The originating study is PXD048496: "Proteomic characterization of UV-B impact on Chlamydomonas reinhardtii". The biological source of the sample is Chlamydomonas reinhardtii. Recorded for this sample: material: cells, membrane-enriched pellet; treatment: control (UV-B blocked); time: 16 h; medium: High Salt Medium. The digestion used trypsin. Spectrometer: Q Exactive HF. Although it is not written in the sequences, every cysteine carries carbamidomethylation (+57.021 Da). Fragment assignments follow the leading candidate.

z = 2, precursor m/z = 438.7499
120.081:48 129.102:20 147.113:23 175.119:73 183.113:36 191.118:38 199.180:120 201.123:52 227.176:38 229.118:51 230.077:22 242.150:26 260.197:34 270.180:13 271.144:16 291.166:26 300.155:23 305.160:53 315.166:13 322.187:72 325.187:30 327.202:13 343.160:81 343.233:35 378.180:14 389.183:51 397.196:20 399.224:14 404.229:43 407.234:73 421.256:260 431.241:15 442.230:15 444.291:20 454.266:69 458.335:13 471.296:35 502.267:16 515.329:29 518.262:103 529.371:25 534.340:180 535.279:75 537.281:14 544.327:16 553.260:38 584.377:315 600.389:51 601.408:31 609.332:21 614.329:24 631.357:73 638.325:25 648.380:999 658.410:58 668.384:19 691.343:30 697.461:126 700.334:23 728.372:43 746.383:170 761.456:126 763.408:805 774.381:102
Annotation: 175.12 [y1] | 322.19 [y2] | 421.26 [y3] | 534.34 [y4] | 648.38 [y5] | 763.41 [y6] | 229.12 [b2] | 343.16 [b3] | 305.16 [y2-NH3] | 404.23 [y3-NH3] | 631.36 [y5-NH3] | 746.38 [y6-NH3] | 201.12 [a2] | 315.17 [a3] | 230.08 [DN internal] | 327.20 [NIV internal] | 442.23 [DNIV internal] | 120.08 [immonium F]
Candidates:
1) LDNIVFR - very high, 99%
Molecular formula: C40H65N11O11 | Calculated monoisotopic mass: 875.4865 Da | Share of listed intensity explained: 59% | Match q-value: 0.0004 | Residues whose order the peaks leave open: none